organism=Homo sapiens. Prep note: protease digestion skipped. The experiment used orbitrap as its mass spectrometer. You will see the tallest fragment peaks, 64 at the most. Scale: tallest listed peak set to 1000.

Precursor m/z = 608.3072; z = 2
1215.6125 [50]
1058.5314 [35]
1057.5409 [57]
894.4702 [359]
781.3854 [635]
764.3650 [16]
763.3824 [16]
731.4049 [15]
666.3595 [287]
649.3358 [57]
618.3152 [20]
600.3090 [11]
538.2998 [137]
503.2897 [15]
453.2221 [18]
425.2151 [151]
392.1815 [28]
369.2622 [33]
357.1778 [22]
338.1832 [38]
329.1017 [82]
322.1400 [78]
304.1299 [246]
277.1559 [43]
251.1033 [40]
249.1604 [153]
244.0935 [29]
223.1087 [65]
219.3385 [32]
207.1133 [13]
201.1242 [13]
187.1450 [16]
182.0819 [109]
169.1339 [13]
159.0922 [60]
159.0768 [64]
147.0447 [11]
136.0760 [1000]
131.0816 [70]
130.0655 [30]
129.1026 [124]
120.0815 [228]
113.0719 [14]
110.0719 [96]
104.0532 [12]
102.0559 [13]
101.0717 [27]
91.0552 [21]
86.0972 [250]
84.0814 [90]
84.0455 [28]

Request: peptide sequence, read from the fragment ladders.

Taking the precursor at m/z 608.3072 with its charge of 2+, we get a neutral mass of 1214.600 Da.

Here is the y series, read from the C-terminus and starting from water plus a proton (19.018):
y1 182.0819: +163.0641 = Y
y2 338.1832: +156.1013 = R
y3 425.2151: +87.0319 = S
y4 538.2998: +113.0847 = L/I
y5 666.3595: +128.0597 = Q
y6 781.3854: +115.0259 = D
y7 894.4702: +113.0848 = L/I
y8 1057.5409: +163.0707 = Y
Delta (MH+ - last y): 158.07 = possibly A + S, or G + T

b series from the N-terminal end, starting value H+ (1.007):
b2 159.0768: +158.0695 = possibly A + S, or G + T
b3 322.1400: +163.0632 = Y

Together the steps give [gap 158.0695]YLDQLSRY, with each open stretch written as its mass. Any L could be I.

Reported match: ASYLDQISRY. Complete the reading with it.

The gap of 158.0695 is AS, calculated 158.069.
The whole peptide comes to 1214.593 Da, against 1214.600 measured.

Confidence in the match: almost certain
Assigned peaks:
mz,ion
84.0455,Imm-Q-NH3
86.0972,Imm-L/I
101.0717,Imm-Q
131.0816,a_2
136.0760,Imm-Y
159.0768,b_2
182.0819,y_1
201.1242,internal-IS
223.1087,internal-SY-CO
244.0935,internal-DQ
249.1604,internal-YL-CO
251.1033,internal-SY
277.1559,internal-YL
304.1299,b_3-H2O
322.1400,b_3
338.1832,y_2
357.1778,internal-LDQ
392.1815,internal-YLD
425.2151,y_3
538.2998,y_4
649.3358,y_5-NH3
666.3595,y_5
763.3824,y_6-H2O
764.3650,y_6-NH3
781.3854,y_6
894.4702,y_7
1057.5409,y_8